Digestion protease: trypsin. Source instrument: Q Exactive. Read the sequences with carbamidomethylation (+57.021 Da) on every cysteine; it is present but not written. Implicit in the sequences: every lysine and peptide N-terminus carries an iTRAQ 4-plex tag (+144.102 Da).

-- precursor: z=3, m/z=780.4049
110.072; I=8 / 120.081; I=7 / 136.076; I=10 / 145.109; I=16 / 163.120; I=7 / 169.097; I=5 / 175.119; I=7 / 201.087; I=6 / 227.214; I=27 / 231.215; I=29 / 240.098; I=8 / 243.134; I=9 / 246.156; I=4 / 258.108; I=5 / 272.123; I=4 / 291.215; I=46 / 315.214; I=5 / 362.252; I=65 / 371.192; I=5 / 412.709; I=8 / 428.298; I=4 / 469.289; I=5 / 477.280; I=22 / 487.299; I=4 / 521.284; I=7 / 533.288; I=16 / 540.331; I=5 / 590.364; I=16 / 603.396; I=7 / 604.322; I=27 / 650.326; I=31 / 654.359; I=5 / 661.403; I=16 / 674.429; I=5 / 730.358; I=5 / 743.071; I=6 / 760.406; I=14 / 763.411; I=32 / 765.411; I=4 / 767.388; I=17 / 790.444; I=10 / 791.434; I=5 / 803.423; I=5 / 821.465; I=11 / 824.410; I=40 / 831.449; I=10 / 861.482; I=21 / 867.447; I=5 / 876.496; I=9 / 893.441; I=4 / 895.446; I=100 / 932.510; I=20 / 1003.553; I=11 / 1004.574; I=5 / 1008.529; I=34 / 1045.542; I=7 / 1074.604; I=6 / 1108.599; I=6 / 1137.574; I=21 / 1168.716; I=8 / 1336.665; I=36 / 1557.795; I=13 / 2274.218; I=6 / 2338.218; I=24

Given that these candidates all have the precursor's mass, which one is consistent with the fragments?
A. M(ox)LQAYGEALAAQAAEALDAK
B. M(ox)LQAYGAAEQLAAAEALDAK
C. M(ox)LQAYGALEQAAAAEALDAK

Choose C, M(ox)LQAYGALEQAAAAEALDAK. The number of matched b and y ions is 13 for A, 15 for B and 17 for C.

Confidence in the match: highly likely, 90%
Annotated peaks:
291.215 → y(1)
362.252 → y(2)
477.280 → y(3)
590.364 → y(4)
661.403 → y(5)
790.444 → y(6)
861.482 → y(7)
932.510 → y(8)
1003.553 → y(9)
533.288 → b(3)
604.322 → b(4)
767.388 → b(5)
824.410 → b(6)
895.446 → b(7)
1008.529 → b(8)
1137.574 → b(9)
1336.665 → b(11)
469.289 → b(3)-CH4SO
760.406 → b(6)-CH4SO
831.449 → b(7)-CH4SO
867.447 → a(7)
201.087 → internal AE
240.098 → internal EQ-H2O
243.134 → internal LE
258.108 → internal EQ
272.123 → internal AAE
371.192 → internal LEQ
136.076 → Y immonium
145.109 → tag ion
Probable co-eluting peptide: TFGAELILTPAAEGM(ox)AGAIAK (3+, m/z 779.43): b(4) 521.284, y(5) 603.396, b(5) 650.326, y(6) 674.429, b(6) 763.411, y(7) 821.465, b(7) 876.496